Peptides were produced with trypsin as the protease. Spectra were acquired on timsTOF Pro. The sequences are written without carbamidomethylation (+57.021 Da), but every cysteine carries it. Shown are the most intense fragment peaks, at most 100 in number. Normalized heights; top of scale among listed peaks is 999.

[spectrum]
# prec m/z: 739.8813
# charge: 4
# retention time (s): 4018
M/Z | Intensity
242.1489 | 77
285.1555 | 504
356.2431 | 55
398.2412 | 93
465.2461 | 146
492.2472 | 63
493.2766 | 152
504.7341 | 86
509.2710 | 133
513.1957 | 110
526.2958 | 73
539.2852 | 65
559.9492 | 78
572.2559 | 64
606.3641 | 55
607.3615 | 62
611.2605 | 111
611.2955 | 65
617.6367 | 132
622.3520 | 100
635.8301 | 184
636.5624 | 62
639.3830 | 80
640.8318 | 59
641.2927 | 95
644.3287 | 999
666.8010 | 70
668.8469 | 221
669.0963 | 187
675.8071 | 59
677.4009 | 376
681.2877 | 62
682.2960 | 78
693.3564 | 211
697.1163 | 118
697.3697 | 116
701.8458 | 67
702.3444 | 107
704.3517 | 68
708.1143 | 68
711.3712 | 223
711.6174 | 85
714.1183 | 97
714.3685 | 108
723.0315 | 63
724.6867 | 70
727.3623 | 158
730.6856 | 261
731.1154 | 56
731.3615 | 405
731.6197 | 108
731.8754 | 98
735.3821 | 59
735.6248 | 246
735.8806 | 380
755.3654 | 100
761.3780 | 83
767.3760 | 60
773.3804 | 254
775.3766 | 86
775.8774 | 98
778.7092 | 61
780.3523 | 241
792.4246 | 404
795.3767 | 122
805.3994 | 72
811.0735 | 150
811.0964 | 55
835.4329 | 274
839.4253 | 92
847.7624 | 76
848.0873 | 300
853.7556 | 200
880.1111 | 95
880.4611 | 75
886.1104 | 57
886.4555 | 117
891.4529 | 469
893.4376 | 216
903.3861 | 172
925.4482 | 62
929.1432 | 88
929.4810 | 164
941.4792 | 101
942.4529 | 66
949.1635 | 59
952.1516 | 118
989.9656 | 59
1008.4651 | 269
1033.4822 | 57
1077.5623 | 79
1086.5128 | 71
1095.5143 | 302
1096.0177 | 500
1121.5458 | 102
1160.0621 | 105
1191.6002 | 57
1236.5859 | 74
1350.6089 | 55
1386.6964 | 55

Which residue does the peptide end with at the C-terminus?
Lysine [K].

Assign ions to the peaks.
493.2766 -> y4 | 606.3641 -> y5 | 677.4009 -> y6 | 792.4246 -> y7 | 929.4810 -> y8 | 465.2461 -> y8++ | 644.3287 -> y11++ | 701.8458 -> y12++ | 775.3766 -> y13++ | 839.4253 -> y14++ | 559.9492 -> y14+++ | 925.4482 -> y16++ | 989.9656 -> y17++ | 1095.5143 -> y19++ | 730.6856 -> y19+++ | 773.3804 -> y20+++ | 811.0735 -> y21+++ | 853.7556 -> y22+++ | 891.4529 -> y23+++ | 668.8469 -> y23++++ | 929.1432 -> y24+++ | 697.1163 -> y24++++ | 711.3712 -> y25++++ | 285.1555 -> b3 | 398.2412 -> b4 | 526.2958 -> b5 | 639.3830 -> b6 | 835.4329 -> b15++ | 1086.5128 -> y19-H2O++ | 509.2710 -> b5-NH3 | 622.3520 -> b6-NH3 | 735.3821 -> prec-H2O++++ | 735.6248 -> prec-NH3++++ | 242.1489 -> LQ internal | 513.1957 -> PNEGD internal | 611.2605 -> PNFHD internal | 641.2927 -> PNEGDK internal | 682.2960 -> PNFHDA internal | 669.0963 -> y23++++ 13C | 697.3697 -> y24++++ 13C | 702.3444 -> y12++ 13C | 711.6174 -> y25++++ 13C | 735.8806 -> prec-NH3++++ 13C | 775.8774 -> y13++ 13C | 1096.0177 -> y19++ 13C

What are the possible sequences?
#1 NGLLQIKPNEGDKFDPNFHDALFQAK 0.99